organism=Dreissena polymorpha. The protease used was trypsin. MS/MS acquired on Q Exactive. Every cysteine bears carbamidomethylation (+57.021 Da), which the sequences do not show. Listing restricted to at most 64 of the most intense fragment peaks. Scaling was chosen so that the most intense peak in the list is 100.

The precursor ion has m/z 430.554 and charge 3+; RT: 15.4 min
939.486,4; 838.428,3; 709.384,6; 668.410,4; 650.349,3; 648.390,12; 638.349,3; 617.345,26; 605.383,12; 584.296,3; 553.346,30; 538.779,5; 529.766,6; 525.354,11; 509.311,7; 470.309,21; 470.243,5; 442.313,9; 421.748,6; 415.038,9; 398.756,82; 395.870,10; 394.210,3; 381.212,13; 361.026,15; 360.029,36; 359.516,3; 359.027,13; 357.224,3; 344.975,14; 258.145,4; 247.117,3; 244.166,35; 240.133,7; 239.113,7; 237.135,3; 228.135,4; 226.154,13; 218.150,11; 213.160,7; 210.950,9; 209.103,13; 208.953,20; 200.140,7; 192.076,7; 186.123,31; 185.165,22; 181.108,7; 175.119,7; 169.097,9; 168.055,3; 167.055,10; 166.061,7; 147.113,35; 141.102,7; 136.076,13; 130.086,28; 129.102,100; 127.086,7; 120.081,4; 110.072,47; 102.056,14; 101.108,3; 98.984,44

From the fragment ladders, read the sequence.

Precursor neutral mass is 1288.640 Da (m/z 430.554, charge state 3+).

Beginning at water plus a proton (19.018), read the y ions from the C-terminus:
y1 147.113: +128.095 = K
y2 218.150: +71.037 = A
y3 381.212: +163.062 = Y
y4 509.311: +128.099 = K
y5 638.349: +129.038 = E
y6 709.384: +71.035 = A
y7 838.428: +129.044 = E
y8 939.486: +101.058 = T
Final y -> MH+: 350.16 = a gap that this step does not resolve

What the steps support is {350.16}TEAEKYAK; they leave the rest open.

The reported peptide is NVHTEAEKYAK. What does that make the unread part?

NVH weighs 350.170, for the gap of 350.16.
The whole peptide comes to 1288.641 Da, against 1288.640 measured.

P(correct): 99%
Peak identities:
y1-H2O	129.10
H immonium	110.07
y1	147.11
a2	186.12
y1-NH3	130.09
E immonium	102.06
Y immonium	136.08
y3	381.21
y2	218.15
y2-H2O	200.14
y4	509.31
y6	709.38
y9-H2O 2+	529.77
y9 2+	538.78
y8 2+	470.24
y8	939.49
y9 3+	359.52
K immonium	101.11
y7	838.43
y5	638.35